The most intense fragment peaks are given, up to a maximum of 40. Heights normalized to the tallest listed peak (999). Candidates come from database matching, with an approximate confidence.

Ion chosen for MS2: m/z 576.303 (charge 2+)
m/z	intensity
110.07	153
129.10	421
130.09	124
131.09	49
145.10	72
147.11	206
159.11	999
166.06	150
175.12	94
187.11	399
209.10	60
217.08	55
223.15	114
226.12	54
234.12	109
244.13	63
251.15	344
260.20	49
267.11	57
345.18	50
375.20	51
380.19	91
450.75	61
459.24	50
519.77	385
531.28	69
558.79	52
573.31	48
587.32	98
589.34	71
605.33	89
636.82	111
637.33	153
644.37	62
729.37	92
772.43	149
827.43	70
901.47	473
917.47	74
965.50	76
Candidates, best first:
- SVTDKPTM[Dioxidation]IK, 60%
Precursor neutral mass: 1150.591 Da
Assignments: y1-H2O 129.10, y1-NH3 130.09, y1 147.11, a2 159.11, b2 187.11, y2 260.20, int. TDK 345.18, b5 531.28, b7 729.37, y8 965.50

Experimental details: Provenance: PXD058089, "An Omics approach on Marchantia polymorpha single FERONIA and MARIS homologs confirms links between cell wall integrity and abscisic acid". The sample comes from Marchantia polymorpha. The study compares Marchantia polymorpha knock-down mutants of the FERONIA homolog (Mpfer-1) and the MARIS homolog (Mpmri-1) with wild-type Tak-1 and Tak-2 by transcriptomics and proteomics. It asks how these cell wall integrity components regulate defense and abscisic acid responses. The proteins underwent trypsin digestion. MS2 spectra: HCD, acquired on Q Exactive Plus.